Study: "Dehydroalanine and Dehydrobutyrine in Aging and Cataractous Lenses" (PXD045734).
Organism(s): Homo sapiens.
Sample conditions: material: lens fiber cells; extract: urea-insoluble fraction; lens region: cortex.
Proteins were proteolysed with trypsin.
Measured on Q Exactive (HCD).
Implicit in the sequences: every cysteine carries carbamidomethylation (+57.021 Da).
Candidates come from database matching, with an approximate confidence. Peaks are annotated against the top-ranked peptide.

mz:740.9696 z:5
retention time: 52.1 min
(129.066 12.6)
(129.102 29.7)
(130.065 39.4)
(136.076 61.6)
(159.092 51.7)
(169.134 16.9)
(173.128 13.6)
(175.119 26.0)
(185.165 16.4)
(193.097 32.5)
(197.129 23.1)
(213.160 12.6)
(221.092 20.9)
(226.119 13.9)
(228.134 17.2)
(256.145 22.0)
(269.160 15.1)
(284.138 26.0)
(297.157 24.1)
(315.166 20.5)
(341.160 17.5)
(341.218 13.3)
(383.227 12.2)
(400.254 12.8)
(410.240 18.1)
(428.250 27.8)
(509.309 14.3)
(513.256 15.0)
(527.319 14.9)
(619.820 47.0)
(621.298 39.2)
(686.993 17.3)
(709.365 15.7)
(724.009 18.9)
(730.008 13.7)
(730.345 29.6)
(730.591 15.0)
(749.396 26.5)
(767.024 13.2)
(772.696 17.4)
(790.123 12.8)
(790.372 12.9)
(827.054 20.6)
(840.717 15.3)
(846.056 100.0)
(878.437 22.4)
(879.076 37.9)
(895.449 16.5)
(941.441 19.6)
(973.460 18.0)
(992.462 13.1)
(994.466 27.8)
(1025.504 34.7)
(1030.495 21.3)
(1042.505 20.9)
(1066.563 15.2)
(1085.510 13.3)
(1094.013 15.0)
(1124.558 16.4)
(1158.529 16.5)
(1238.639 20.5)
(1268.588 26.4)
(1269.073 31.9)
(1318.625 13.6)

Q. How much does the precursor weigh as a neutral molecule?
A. The value is 3699.812 Da, the product of (m/z − 1.00728) and 5.

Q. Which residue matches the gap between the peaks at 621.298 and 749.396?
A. The separation is 128.098, consistent with lysine (K) at residue mass 128.095.

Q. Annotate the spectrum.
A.
846.056: y21+++
136.076: immonium Y
159.092: immonium W
621.298: y5
879.076: y22+++
1025.504: y8
193.097: int GY-CO
994.466: y16++
428.250: b5
749.396: y6
1268.588: y21++
284.138: int PW
175.119: y1
297.157: b4-H2O
878.437: y7
256.145: int PW-CO
221.092: int GY
827.054: y20+++
315.166: b4
410.240: b5-H2O
973.460: y24+++
341.160: int GPW
772.696: y19+++
686.993: y17+++
228.134: int VQ
1158.529: y19++
185.165: int VL-CO
1124.558: y9
1066.563: b11
513.256: y8++
1094.013: y18++
527.319: b6
509.309: b6-H2O
226.119: int AGP
1085.510: y18-NH3++
341.218: int LVQ
992.462: y25+++
400.254: a5
213.160: int VL
129.066: b2

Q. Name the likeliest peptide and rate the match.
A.
- AGSVLVQAGPWVGYEQANCKGEQFVFEKGEYPR (confidence 98%)

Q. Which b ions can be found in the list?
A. b2, b4, b5, b6 and b11.